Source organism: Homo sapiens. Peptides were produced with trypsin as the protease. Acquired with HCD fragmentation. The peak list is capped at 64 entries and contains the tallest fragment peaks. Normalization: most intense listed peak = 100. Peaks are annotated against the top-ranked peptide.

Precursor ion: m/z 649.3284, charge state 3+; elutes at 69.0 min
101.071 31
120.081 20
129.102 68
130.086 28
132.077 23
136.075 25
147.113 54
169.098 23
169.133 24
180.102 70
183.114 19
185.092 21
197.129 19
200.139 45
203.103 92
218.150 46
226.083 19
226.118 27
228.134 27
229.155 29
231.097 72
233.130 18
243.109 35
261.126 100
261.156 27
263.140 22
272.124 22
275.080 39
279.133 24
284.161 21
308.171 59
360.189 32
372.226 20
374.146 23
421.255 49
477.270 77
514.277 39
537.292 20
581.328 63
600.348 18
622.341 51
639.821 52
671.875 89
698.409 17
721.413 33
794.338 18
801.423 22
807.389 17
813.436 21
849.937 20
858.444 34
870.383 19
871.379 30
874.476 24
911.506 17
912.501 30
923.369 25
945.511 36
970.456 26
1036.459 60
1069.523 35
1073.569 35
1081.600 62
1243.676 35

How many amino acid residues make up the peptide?
17 amino acid residues.

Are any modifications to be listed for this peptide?
Yes, the peptide is modified: carbamidomethylation on C4.

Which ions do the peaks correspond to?
147.113 -> y1 +K | 261.156 -> y2 +N | 874.476 -> y7 | 945.511 -> y8 +A | 1073.569 -> y9 +Q | 537.292 -> y9^2 | 1243.676 -> y11 +GI | 622.341 -> y11^2 | 671.875 -> y12^2 +V | 721.413 -> y13^2 +V | 801.423 -> y14^2 +C(+57.02) | 858.444 -> y15^2 +N | 231.097 -> b2 +TE | 129.102 -> y1-H2O | 130.086 -> y1-NH3 | 849.937 -> y15-NH3^2 | 203.103 -> a2 | 374.146 -> internal-NC(+57.02)V | 101.071 -> Q immonium

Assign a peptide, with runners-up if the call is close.
TENC(+57.02)VVGIQANTERINK - almost certain

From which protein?
Fumarate hydratase, mitochondrial (FH, P07954), residues 431 to 447.

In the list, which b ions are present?
b2.

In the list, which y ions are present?
y1, y2, y7, y8, y9, y11, y12, y13, y14 and y15.